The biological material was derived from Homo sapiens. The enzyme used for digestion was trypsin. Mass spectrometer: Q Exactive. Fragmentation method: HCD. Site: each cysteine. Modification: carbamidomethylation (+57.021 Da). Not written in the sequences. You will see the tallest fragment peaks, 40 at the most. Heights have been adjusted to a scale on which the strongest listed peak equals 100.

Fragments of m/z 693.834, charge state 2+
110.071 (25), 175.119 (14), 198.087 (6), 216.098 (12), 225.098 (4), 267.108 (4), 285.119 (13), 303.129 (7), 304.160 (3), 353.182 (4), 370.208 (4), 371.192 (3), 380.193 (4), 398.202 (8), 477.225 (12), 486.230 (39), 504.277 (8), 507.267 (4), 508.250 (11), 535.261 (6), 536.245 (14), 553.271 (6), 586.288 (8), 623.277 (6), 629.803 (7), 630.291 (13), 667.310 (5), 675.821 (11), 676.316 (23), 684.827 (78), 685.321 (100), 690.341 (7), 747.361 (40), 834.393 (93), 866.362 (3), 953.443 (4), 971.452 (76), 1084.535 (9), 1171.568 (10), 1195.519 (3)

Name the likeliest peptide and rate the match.
QSSIHSGGETVER - 99%

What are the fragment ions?
685.321 (prec-NH3²⁺); 834.393 (y8); 684.827 (prec-H2O²⁺); 971.452 (y9); 747.361 (y7); 486.230 (y9²⁺); 110.071 (Imm-H); 536.245 (b5-NH3); 175.119 (y1); 285.119 (b3-H2O); 216.098 (b2); 477.225 (y9-H2O²⁺); 1171.568 (y11); 1084.535 (y10); 398.202 (b4-H2O); 504.277 (y4); 586.288 (y11²⁺); 629.803 (y12²⁺); 303.129 (b3); 690.341 (y6); 535.261 (b5-H2O); 553.271 (b5); 623.277 (b6-NH3); 198.087 (b2-H2O); 225.098 (HS internal); 953.443 (y9-H2O); 1195.519 (b12-NH3); 866.362 (b9-NH3); 304.160 (y2)

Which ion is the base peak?
Identity of m/z 685.321: prec-NH3²⁺ - the whole peptide after loss of ammonia.